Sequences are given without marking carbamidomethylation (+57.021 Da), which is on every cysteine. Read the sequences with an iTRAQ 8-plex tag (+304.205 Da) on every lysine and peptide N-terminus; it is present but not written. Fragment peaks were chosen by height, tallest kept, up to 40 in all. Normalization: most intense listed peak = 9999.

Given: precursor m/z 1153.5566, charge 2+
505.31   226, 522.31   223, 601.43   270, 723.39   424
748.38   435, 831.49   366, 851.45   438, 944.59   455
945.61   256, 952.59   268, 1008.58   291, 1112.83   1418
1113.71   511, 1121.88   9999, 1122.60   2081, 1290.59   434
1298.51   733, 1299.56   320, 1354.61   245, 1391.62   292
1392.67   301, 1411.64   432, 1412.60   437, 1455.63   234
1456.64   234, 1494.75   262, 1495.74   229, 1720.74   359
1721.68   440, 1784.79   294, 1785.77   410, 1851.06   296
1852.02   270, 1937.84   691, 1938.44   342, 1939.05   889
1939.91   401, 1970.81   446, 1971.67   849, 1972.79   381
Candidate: SLW(+31.99)QTCGELM(+15.99)FSLEPR - 0.90
Modifications: dioxidation on W3 and oxidation on M10 | Theoretical neutral mass: 2305.1026 Da | Precursor error: -1.7 ppm | Bonds covered: 8 of 15 | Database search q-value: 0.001 | Precursor neutral mass: 2305.099 Da | Order not shown by the fragments: S1-L2, C6-E8, S12-R16
Fragment annotation:
| m/z | ion |
|---|---|
| 505.31 | b2 |
| 601.43 | y5 |
| 723.39 | b3 |
| 748.38 | y6 |
| 851.45 | b4 |
| 952.59 | b5 |
| 1008.58 | y8 |
| 1298.51 | b8 |
| 1299.56 | b8+i |
| 1354.61 | y11 |
| 1411.64 | b9 |
| 1412.60 | b9+i |
| 1455.63 | y12 |
| 1456.64 | y12+i |
| 1784.79 | y14-17 |

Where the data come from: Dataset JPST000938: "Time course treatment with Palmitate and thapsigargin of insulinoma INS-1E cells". Sample from Rattus rattus. Sample conditions: material: INS-1E insulinoma cells; strain: INS-1E. Protein cleavage by trypsin. These are CID spectra acquired on LTQ Orbitrap Velos. MS2 resolution: low (0.5 m/z tolerance).